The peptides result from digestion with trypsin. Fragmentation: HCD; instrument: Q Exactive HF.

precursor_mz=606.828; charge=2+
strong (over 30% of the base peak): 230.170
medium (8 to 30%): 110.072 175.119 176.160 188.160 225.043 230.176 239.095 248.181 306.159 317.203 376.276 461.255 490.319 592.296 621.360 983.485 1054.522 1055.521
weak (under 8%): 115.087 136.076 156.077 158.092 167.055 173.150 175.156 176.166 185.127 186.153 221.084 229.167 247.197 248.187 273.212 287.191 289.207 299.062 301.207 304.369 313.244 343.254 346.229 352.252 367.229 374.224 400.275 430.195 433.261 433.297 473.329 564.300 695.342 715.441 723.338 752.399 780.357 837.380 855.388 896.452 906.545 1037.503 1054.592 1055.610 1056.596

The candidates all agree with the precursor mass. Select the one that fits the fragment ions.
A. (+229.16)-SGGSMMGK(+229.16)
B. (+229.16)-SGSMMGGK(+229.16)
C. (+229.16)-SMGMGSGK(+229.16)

Answer: B

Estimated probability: 99%
Explained peaks: 230.170: cleaved tag | 592.296: b4 | 461.255: b3 | 376.276: y1 | 490.319: y3 | 621.360: y4 | 317.203: b1 | 564.300: a4 | 433.261: a3 | 723.338: b5 | 433.297: y2 | 289.207: a1 | 896.452: y7 | 752.399: y5 | 780.357: b6 | 374.224: b2 | 695.342: a5 | 837.380: b7 | 346.229: a2